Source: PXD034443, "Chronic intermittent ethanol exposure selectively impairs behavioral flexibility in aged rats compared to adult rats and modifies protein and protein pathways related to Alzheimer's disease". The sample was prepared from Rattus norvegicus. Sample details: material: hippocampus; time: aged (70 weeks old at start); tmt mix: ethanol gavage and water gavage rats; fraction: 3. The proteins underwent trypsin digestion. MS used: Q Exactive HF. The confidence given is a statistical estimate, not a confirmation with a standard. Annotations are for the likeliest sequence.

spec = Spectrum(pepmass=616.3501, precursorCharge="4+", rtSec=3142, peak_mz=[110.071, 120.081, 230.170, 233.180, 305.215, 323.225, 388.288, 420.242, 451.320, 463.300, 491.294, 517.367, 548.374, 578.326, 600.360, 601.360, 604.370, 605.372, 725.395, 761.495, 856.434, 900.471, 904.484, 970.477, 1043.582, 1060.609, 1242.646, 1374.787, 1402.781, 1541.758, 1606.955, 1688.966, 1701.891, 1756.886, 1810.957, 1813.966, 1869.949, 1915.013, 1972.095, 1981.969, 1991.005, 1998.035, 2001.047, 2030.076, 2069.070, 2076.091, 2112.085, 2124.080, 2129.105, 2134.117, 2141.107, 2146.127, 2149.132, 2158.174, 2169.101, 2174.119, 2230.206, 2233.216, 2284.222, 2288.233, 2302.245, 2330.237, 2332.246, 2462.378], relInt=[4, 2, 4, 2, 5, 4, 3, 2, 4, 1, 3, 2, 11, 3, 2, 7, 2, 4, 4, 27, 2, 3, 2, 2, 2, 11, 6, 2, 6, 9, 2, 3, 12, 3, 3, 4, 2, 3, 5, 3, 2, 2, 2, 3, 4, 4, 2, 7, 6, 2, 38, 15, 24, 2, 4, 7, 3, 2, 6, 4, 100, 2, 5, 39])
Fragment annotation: 451.320: y1+ | 548.374: y2+ | 761.495: y4+ | 1060.609: y7+ | 1606.955: y9+ | 1972.095: y12+ | 491.294: b1+ | 578.326: b2+ | 725.395: b3+ | 856.434: b4+ | 970.477: b5+ | 1402.781: b6+ | 1701.891: b9+ | 1915.013: b11+ | 1043.582: y7-NH3+ | 463.300: a1+ | 1374.787: a6+ | 2462.378: precursor+ | 120.081: Imm-F | 305.215: cleaved tag
Rank 1: [TMTpro]-WSFMNK[TMTpro]PSDGRPK[TMTpro] (0.99)
PTMs: a TMTpro tag on the N-terminus, a TMTpro tag on K6 and a TMTpro tag on K13; Elemental formula: C93[13C]21H179N23[15N]6O28S; Calculated mass: 2461.3722 Da; Precursor error: -0.4 ppm; Matched intensity: 32%; Cleavages seen: 9 of 12; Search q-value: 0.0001; Protein: NADH dehydrogenase [ubiquinone] flavoprotein 1, mitochondrial (Ndufv1, A0A8I6ALF5); Protein positions: 99-111; Residues the ladder does not order: P7-D9, G10-R11